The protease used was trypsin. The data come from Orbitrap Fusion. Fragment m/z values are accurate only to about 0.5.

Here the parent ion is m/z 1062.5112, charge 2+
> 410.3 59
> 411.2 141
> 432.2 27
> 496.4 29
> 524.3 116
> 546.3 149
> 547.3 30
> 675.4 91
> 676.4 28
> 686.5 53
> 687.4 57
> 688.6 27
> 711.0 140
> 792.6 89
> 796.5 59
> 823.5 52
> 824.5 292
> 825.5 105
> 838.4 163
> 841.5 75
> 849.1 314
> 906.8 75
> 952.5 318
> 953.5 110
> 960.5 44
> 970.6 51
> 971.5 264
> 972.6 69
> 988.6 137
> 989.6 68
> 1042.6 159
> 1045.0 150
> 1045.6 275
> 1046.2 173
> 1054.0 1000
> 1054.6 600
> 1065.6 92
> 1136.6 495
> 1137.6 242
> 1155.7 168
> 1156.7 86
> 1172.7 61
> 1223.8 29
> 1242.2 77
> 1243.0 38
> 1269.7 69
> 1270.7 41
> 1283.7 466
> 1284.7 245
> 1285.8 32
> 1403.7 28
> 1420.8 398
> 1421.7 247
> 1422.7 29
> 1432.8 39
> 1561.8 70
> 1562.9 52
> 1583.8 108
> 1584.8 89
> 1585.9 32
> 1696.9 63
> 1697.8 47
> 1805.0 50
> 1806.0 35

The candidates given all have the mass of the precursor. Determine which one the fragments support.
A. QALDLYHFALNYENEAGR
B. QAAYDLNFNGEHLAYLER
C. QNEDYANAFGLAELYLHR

A (QALDLYHFALNYENEAGR).

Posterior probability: 99%
Interpreted peaks: 432.2 -> y4, 546.3 -> y5, 675.4 -> y6, 838.4 -> y7, 952.5 -> y8, 1065.6 -> y9, 1136.6 -> y10, 1283.7 -> y11, 1420.8 -> y12, 711.0 -> y12++, 1583.8 -> y13, 792.6 -> y13++, 1696.9 -> y14, 849.1 -> y14++, 841.5 -> b7, 988.6 -> b8, 1172.7 -> b10, 1403.7 -> y12-NH3, 410.3 -> b4-H2O, 411.2 -> b4-NH3, 524.3 -> b5-NH3, 686.5 -> b6-H2O, 687.4 -> b6-NH3, 823.5 -> b7-H2O, 824.5 -> b7-NH3, 970.6 -> b8-H2O, 971.5 -> b8-NH3, 1042.6 -> b9-NH3, 1155.7 -> b10-NH3, 1269.7 -> b11-NH3, 1432.8 -> b12-NH3, 1561.8 -> b13-NH3, 1805.0 -> b15-NH3, 960.5 -> a8, 1054.0 -> parent-H2O++, 547.3 -> y5 M+1, 688.6 -> b6-NH3 M+1, 825.5 -> b7-NH3 M+1, 953.5 -> y8 M+1, 972.6 -> b8-NH3 M+1, 989.6 -> b8 M+1, 1137.6 -> y10 M+1, 1156.7 -> b10-NH3 M+1, 1270.7 -> b11-NH3 M+1, 1284.7 -> y11 M+1, 1421.7 -> y12 M+1, 1562.9 -> b13-NH3 M+1, 1584.8 -> y13 M+1, 1697.8 -> y14 M+1, 1806.0 -> b15-NH3 M+1